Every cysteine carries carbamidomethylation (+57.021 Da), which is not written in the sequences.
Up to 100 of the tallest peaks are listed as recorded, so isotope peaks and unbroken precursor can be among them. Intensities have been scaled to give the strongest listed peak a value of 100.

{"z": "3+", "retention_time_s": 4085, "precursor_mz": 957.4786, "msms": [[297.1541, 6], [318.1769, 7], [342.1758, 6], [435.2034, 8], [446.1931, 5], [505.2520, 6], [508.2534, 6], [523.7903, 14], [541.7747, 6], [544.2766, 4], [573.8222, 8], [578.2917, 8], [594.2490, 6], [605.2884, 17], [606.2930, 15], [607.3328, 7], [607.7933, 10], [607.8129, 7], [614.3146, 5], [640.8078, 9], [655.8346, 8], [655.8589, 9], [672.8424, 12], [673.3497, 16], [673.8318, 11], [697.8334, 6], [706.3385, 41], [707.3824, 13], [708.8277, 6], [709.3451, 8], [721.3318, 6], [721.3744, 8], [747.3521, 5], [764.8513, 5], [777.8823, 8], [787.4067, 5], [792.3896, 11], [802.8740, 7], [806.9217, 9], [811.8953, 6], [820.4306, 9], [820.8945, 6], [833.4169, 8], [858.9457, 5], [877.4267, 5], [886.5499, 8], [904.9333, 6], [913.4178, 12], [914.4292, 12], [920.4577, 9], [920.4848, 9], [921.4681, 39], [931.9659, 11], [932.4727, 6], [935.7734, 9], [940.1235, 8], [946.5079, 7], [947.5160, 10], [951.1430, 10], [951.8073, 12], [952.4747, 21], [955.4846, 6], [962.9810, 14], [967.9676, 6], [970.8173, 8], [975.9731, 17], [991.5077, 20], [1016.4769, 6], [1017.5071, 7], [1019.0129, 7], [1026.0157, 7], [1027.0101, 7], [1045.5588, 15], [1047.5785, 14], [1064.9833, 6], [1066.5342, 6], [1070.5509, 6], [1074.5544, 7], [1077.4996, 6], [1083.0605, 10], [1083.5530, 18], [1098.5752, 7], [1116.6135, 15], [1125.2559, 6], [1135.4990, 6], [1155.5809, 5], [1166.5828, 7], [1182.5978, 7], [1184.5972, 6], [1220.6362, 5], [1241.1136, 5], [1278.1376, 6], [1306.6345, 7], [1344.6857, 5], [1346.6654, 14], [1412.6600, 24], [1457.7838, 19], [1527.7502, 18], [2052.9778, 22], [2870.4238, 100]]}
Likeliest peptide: KFNLSNEIVANGGLN[Deamidated]GSYATITTADGNK - 75% or KFNLSNEIVANGGLNGSYATITTADGNK with an M+1 precursor - 20%
Organism: Flavobacterium johnsoniae; Precursor neutral mass: 2869.414 Da
Interpreted peaks for the first candidate: y3 318.1769, y6 605.2884, y7 706.3385, y9 920.4577, y10 991.5077, y16 2+ 792.3896, y17 2+ 820.8945, y19 2+ 913.4178, y20 2+ 962.9810, y25 2+ 1241.1136, b7 833.4169, b8 946.5079, b9 1045.5588, b10 1116.6135, b13 1344.6857, b13 2+ 672.8424, b14 1457.7838, b17 2+ 858.9457, b19 2+ 975.9731, b21 2+ 1083.0605, y13-H2O 2+ 640.8078, y17-H2O 2+ 811.8953, y19-NH3 2+ 904.9333, b10-H2O 1098.5752, b18-NH3 2+ 931.9659, b20-H2O 2+ 1017.5071, b21-NH3 2+ 1074.5544, p-NH3 3+ 951.8073, p 2870.4238, int. VANG 342.1758, b13 2+ isotope 673.3497, b18-NH3 2+ isotope 932.4727, b21 2+ isotope 1083.5530

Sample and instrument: Sample origin: Flavobacterium johnsoniae. Sample details: medium: CYE medium. Proteins were cut into peptides with trypsin. Which instrument? timsTOF Pro.